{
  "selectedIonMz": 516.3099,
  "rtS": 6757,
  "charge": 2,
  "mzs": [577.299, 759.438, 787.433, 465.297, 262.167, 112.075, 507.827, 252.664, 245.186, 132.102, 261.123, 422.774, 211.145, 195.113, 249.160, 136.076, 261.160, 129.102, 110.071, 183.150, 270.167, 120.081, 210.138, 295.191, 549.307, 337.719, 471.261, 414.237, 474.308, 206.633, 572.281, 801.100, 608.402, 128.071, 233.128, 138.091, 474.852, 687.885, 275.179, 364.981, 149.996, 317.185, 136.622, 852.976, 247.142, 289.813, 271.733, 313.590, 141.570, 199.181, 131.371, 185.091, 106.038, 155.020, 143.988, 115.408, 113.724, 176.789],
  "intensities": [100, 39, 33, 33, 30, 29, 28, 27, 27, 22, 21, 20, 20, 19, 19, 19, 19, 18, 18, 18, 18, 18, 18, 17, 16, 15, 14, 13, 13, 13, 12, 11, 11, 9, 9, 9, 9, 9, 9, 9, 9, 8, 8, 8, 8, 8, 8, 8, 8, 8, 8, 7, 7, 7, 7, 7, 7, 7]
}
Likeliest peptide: KTSPYPIIL, 99%
PTMs: none
Calculated mass: 1030.6063 Da
Precursor mass error: -1.0 ppm
Matched intensity: 31%
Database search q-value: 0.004
Source protein: 1-phosphatidylinositol 4,5-bisphosphate phosphodiesterase beta-2 (PLCB2, Q00722)
Residues: 397-405
Organism: Homo sapiens
Precursor neutral mass: 1030.605 Da
Order taken from the database: K1-S3, P6-I7
Fragment ions:
* 577.299 = b5
* 759.438 = a7
* 787.433 = b7
* 245.186 = y2
* 132.102 = y1
* 136.076 = imm(Y)
* 549.307 = a5
* 471.261 = internal PYPI
* 414.237 = b4
* 317.185 = b3

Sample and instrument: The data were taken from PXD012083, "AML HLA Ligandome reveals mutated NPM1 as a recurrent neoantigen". Sample species: Homo sapiens. Sample conditions: material: peripheral blood mononuclear cells; clinical group: acute myeloid leukemia; extract: HLA-bound peptides (immunoprecipitation). Sample preparation did not include digestion with a protease. These are HCD spectra.